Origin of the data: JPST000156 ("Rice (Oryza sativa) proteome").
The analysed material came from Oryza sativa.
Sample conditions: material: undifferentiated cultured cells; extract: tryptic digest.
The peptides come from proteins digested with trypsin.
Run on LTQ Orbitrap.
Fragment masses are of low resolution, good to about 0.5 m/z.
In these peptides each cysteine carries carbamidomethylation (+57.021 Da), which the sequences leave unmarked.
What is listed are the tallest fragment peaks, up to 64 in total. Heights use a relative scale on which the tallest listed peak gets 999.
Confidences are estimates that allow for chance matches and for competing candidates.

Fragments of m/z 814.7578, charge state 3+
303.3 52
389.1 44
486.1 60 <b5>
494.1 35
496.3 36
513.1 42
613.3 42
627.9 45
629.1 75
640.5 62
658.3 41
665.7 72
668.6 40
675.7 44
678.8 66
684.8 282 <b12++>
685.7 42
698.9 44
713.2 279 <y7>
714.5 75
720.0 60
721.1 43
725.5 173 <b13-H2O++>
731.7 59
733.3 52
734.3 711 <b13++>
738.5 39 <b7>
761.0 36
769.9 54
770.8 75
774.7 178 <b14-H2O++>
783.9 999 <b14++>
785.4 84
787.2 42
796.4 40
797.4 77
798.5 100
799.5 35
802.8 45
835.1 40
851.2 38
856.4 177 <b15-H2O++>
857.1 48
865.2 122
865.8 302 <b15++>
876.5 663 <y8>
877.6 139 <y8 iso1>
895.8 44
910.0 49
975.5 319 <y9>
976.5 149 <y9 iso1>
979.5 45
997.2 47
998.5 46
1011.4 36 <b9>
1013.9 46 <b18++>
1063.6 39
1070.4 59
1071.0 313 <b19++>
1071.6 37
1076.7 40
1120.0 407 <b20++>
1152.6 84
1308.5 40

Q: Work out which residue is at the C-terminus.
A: Lysine (K).

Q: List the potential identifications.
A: TLTAVHDCILEDVVYPAEIVGK
Posterior probability: 99%

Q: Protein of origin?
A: 40S ribosomal protein S7 (OsJ_10496, A0A8J8YQ41), residues 118 to 139.

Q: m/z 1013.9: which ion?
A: The peak at m/z 1013.9 belongs to b18++, i.e. the first 18 residues (TLTAVHDCILEDVVYPAE), charge 2+.

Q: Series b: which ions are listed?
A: b5, b7, b9, b12, b13, b14, b15, b18, b19 and b20.